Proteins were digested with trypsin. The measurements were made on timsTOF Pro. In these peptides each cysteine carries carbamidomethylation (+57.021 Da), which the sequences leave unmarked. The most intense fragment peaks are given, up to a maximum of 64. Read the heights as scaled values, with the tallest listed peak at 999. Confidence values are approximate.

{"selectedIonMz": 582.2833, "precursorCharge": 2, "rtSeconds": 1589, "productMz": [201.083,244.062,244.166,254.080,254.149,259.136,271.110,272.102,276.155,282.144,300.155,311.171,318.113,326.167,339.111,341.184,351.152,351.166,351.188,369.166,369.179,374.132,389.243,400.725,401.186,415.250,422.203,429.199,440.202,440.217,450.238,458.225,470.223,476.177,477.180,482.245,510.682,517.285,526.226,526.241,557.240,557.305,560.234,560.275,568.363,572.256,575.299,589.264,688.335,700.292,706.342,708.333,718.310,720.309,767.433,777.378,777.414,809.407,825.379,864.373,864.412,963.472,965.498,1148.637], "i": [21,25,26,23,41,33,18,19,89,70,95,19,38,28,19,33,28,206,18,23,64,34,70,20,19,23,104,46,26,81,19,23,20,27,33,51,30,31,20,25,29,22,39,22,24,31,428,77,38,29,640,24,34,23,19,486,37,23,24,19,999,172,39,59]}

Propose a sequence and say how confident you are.
EAVSAMGEIEK (almost certain)

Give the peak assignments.
201.083 b(2) | 276.155 y(2) | 282.144 b(3)-H2O | 300.155 b(3) | 318.113 internal-MGE | 369.179 b(4)-H2O | 389.243 y(3) | 429.199 internal-GEIE | 440.217 b(5)-H2O | 458.225 b(5) | 482.245 y(9)++ | 575.299 y(5) | 589.264 b(6) | 688.335 y(6)-H2O | 706.342 y(6) | 777.378 y(7) | 864.412 y(8) | 963.472 y(9)

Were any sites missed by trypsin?
No missed sites.